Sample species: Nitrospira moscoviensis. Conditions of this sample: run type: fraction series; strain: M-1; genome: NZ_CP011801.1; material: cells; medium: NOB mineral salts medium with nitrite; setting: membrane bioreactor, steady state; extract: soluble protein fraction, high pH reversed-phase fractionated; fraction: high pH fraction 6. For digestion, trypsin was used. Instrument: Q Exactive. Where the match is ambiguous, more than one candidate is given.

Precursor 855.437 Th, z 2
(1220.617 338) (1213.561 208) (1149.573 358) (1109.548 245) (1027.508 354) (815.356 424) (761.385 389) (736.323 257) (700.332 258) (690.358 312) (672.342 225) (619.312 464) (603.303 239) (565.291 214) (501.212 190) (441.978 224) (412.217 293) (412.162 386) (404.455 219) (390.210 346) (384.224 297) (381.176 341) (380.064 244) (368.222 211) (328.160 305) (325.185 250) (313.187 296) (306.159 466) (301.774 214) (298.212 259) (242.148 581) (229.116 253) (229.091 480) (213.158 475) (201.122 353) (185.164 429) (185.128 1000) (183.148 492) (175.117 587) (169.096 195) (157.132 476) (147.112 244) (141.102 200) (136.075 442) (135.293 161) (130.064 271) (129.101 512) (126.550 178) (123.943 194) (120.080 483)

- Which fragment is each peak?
  - 147.112: y1 +K
- 381.176: y3 +M[Oxidation]S
- 700.332: y6 +ATF
- 815.356: y7 +D
- 1027.508: y9 +VI
- 1213.561: y11 +GE
- 185.128: b2 +IA
- 298.212: b3 +L
- 129.101: y1-H2O
- 565.291: y5-CH4SO
- 1149.573: y11-CH4SO
- 1220.617: y12-CH4SO
- 157.132: a2
- 313.187: int. ALQ
- 384.224: int. ALQA
- 120.080: immonium F

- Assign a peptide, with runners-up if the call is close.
  IALQAGEVIDATFM[Oxidation]SK
Certainty: 99%
Other candidates: nothing close

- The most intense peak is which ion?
  The signal at m/z 185.128 corresponds to b2, namely the first 2 residues (IA), charge 1+.

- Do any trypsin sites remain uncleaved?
  There are none.

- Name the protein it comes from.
  Isocitrate dehydrogenase [NADP] (idh, A0A0K2G8E9), residues 215 to 230.

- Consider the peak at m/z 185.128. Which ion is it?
  m/z 185.128 is assigned as b2, that is, the first 2 residues (IA), charge 1+.